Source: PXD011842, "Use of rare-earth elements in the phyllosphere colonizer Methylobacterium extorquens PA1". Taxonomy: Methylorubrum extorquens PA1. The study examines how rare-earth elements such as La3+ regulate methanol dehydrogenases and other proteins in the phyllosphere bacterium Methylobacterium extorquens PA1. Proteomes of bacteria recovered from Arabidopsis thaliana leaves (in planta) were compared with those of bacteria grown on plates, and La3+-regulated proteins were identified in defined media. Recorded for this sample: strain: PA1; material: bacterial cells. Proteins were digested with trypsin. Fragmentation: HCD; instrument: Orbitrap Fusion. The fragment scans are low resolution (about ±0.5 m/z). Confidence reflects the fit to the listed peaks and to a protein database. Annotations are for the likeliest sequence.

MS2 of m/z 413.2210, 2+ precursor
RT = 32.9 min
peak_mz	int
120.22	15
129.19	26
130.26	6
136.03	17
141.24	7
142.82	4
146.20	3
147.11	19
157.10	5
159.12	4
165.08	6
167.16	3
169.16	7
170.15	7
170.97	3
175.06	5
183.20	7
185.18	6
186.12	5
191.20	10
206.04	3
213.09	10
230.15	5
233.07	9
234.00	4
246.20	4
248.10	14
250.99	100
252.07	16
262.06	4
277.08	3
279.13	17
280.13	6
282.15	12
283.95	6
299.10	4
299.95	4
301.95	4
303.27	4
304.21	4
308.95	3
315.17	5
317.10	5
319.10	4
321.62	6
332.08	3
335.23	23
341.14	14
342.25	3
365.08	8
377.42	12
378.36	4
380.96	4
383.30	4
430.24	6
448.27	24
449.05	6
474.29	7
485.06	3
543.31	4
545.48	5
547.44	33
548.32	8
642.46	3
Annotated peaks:
129.19	y1-H2O
136.03	imm(Y)
147.11	y1
230.15	y2-H2O
248.10	y2
250.99	a2
279.13	b2
335.23	y3
430.24	y4-H2O
448.27	y4
547.44	y5
548.32	y5 isotope
Peptide call: DYVLSTK
Certainty: 99%
Alternative assignments: none
PTMs: none
Theoretical neutral mass: 824.4280 Da
Precursor error: -0.6 ppm
Share of listed intensity explained: 49%
Bonds covered: 5 of 6
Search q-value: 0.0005
Neutral mass: 824.427 Da
Order not shown by the fragments: D1-Y2